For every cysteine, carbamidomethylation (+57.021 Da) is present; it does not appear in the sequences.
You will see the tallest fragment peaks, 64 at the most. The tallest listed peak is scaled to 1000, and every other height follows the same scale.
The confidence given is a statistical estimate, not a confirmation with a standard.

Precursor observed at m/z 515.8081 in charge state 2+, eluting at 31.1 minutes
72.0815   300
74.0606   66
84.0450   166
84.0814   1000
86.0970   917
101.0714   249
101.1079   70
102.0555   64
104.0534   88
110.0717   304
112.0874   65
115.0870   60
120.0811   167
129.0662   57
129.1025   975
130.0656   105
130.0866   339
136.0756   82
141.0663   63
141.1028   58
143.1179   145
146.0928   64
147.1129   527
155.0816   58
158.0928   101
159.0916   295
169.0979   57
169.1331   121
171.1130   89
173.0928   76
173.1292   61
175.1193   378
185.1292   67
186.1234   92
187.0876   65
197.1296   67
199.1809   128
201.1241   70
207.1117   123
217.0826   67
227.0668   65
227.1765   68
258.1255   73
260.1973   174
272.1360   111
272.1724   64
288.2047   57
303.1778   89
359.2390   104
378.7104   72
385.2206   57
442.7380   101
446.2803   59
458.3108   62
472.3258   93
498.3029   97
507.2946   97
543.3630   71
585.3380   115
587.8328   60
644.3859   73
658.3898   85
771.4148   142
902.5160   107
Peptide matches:
- KGQTVAWIK - 0.99
PTMs: none; Elemental formula: C48H79N13O12; Calculated monoisotopic mass: 1029.5971 Da; Error: +4.4 ppm; Explained intensity: 58%; Neutral mass: 1029.602 Da; Order not fixed by the main ion series: Q3-A6
Interpreted peaks: y1 +K at 147.1129 | y2 +I at 260.1973 | y3 +W at 446.2803 | y8 at 902.5160 | b2 +KG at 186.1234 | b6 at 585.3380 | b7 +W at 771.4148 | y1-H2O at 129.1025 | y1-NH3 at 130.0866 | b2-NH3 at 169.0979 | a1 at 101.1079 | parent-NH3²⁺ at 507.2946 | imm. V at 72.0815 | imm. T at 74.0606 | imm. Q-NH3 at 84.0450 | imm. K-NH3 at 84.0814 | imm. L/I at 86.0970 | imm. Q at 101.0714 | imm. W at 159.0916

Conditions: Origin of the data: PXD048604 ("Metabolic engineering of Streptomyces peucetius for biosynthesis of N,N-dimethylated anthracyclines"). The sample under study is from Streptomyces peucetius subsp. caesius. Digested with trypsin. Mass spectrometer: Q Exactive HF. Fragmentation method: HCD.